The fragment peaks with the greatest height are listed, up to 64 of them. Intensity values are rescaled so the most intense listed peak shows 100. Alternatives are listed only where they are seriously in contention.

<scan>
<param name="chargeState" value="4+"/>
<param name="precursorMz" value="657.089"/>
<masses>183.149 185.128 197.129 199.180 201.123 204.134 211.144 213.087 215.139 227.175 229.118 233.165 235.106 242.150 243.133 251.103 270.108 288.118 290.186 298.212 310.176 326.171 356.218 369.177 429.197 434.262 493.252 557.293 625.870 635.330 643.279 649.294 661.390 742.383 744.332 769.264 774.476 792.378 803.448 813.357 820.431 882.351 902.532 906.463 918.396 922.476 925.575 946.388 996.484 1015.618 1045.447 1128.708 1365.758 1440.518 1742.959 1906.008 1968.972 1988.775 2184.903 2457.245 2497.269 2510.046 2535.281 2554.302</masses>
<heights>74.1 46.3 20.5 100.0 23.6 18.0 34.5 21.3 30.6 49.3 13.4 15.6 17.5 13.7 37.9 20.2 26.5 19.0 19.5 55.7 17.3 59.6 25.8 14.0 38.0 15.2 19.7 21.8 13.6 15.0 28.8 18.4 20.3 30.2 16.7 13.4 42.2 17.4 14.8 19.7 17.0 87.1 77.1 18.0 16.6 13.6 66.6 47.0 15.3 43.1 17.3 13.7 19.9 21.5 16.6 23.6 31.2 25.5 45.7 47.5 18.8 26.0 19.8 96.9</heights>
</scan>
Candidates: {"(+57.02)-APDELHYTYLDTFGRPVIVAYK": "very weak", "APDELH(+57.02)YTYLDTFGRPVIVAYK": "very weak", "APD(+57.02)ELHYTYLDTFGRPVIVAYK": "very weak"}
Localization is not certain.
Measured neutral mass: 2624.327 Da
Assigned peaks for the first candidate:
* 310.176 = y2
* 625.870 = y11++
* 1365.758 = y12
* 1742.959 = y15
* 1906.008 = y16
* 2497.269 = y21

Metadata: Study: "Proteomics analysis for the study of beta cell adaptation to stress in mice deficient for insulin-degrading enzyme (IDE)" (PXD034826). Species of origin: Mus musculus. The sample: strain: NOD; material: pancreatic islets. Enzyme: trypsin. Note that the instrument was timsTOF. Multiply charged fragments may be listed at their singly charged m/z, since the data were charge-deconvoluted.